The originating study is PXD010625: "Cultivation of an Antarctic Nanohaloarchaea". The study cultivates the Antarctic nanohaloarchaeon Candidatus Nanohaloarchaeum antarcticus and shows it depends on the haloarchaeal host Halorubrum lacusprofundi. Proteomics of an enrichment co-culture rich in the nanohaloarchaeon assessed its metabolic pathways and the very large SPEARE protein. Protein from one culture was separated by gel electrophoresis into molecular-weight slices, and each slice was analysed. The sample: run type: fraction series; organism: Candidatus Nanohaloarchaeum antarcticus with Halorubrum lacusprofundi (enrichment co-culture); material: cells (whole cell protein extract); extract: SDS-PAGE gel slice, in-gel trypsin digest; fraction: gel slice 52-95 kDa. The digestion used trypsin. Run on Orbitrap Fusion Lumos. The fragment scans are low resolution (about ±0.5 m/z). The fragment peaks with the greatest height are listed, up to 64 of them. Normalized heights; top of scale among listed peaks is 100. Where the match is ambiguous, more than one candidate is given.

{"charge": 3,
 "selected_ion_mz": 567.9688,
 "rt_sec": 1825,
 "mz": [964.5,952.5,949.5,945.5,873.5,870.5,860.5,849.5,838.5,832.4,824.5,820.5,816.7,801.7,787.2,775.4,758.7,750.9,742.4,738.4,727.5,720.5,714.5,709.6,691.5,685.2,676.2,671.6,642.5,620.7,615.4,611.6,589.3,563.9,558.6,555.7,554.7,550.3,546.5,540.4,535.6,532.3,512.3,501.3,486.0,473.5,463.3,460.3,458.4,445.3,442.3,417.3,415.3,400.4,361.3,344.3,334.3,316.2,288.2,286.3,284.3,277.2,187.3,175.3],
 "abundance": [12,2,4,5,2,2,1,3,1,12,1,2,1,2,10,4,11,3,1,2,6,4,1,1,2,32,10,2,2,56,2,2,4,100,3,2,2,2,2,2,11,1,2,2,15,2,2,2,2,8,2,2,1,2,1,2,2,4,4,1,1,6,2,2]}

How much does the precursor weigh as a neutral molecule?
Neutral mass: 1700.885 Da; formula: (m/z − 1.00728) × 3.

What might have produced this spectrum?
EGFELGVSRPEVVQR (prob. 0.99)

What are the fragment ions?
445.3 -> b4-H2O, 486.0 -> y8++, 501.3 -> y4, 535.6 -> y9++, 563.9 -> y10++, 615.4 -> b6-H2O, 620.7 -> y11++, 676.2 -> y12-H2O++, 685.2 -> y12++, 727.5 -> y6, 758.7 -> y13++, 787.2 -> y14++, 952.5 -> y8-H2O

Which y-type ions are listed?
y4, y6, y8, y9, y10, y11, y12, y13 and y14.